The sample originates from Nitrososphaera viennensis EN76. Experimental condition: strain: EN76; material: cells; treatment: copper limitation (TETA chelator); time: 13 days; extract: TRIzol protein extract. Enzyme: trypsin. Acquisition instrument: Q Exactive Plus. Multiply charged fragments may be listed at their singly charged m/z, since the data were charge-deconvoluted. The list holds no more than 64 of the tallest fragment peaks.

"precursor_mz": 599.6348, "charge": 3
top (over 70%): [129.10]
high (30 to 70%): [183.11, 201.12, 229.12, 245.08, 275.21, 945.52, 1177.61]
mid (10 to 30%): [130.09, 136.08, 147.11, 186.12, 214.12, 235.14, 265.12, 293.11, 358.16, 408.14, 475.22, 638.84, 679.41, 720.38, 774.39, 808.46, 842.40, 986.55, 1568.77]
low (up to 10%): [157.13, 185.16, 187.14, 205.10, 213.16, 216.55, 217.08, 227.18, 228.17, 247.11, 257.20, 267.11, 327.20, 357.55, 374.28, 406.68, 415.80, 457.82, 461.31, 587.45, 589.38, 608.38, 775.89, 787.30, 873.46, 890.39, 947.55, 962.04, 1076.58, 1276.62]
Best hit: LDEYVTMHEAFSVKK
Confidence: 0.99
Alternative assignments: nothing close
Monoisotopic mass: 1795.8815 Da | Error: +0.6 ppm | Cleavages seen: 13 of 14
Fragment annotation: 129.10 (y1-H2O+) | 229.12 (b2+) | 201.12 (a2+) | 1177.61 (y10+) | 945.52 (y8+) | 245.08 (int DE) | 275.21 (y2+) | 136.08 (Y immonium) | 147.11 (y1+) | 842.40 (y14++) | 293.11 (int EY) | 408.14 (int DEY) | 265.12 (int EY-CO) | 808.46 (y7+) | 720.38 (y12++) | 638.84 (y11++) | 1568.77 (y13+) | 679.41 (y6+) | 358.16 (b3+) | 130.09 (y1-NH3+) | 461.31 (y4+) | 257.20 (y2-H2O+) | 775.89 (y13-H2O++) | 228.17 (int VK) | 374.28 (y3+) | 608.38 (y5+) | 267.11 (int HE) | 217.08 (int DE-CO)